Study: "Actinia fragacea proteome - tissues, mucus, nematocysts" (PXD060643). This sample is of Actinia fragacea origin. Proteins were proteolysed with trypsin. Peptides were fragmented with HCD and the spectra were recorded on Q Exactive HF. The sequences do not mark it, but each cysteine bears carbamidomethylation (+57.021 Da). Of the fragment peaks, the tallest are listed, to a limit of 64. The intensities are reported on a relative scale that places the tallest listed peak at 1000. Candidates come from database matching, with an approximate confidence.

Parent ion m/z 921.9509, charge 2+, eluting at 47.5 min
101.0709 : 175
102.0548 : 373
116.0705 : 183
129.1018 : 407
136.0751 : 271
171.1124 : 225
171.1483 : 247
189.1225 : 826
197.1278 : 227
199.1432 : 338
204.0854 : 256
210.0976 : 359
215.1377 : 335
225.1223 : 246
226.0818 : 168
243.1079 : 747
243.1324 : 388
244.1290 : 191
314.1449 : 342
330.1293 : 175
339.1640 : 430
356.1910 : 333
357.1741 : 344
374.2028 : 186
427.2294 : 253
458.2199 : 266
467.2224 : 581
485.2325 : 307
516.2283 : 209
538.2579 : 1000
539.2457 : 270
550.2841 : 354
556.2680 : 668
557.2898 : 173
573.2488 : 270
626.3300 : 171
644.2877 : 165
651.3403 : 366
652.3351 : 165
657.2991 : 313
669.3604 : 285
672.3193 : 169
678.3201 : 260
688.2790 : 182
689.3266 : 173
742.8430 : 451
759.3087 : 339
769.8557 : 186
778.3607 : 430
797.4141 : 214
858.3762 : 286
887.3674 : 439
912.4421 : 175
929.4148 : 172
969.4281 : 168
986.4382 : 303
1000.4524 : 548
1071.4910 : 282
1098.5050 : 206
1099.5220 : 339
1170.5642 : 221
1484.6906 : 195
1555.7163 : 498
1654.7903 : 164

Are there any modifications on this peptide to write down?
No modifications to list.

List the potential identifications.
ELNQALQDADKEEAVVA - 99%

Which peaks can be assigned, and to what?
b5-H2O	538.2579
y2	189.1225
int. NQ	243.1079
b5	556.2680
b4-H2O	467.2224
b14	1555.7163
b13++	742.8430
b14++	778.3607
b3-H2O	339.1640
b2	243.1324
a1	102.0548
b6-H2O	651.3403
b3	357.1741
int. NQA	314.1449
int. VV	199.1432
a2	215.1377
int. LNQ	356.1910
b4	485.2325
b6	669.3604
b5-NH3	539.2457
int. KEEA	458.2199
b12++	678.3201
int. LNQA	427.2294
int. VV-CO	171.1483
b2-H2O	225.1223
y2-H2O	171.1124
b7	797.4141
b10	1098.5050
b13	1484.6906
int. DK	244.1290
b14-NH3++	769.8557
Imm-Q	101.0709
int. EEA	330.1293
b8	912.4421
b6-NH3	652.3351
b15	1654.7903